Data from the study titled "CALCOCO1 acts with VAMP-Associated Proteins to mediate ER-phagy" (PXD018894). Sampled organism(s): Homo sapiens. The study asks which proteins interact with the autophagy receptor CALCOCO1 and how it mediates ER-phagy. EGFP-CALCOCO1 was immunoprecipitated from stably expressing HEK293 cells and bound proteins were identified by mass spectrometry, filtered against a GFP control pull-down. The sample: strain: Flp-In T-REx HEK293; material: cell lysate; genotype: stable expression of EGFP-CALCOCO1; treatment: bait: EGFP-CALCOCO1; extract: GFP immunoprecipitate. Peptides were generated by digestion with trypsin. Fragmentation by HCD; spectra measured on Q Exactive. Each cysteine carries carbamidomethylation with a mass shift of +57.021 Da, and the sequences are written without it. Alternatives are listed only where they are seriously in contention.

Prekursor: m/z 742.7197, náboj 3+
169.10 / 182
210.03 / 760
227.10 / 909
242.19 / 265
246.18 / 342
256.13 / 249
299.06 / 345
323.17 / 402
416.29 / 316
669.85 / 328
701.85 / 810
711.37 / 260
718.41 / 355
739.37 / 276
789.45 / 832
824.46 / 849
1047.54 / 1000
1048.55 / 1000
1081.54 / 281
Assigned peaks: 246.18: y2+ +VK; 416.29: y4+ +AV; 718.41: y7+ +NST; 789.45: y8+ +A; 701.85: y14++; 242.19: b2+ +IK; 824.46: b8+; 669.85: y14-CH4SO++; 256.13: int. PAS; 323.17: int. PPQ
Proposed sequence: IKPEPASTPPQGSM[Oxidation]ANSTAVVK (0.80)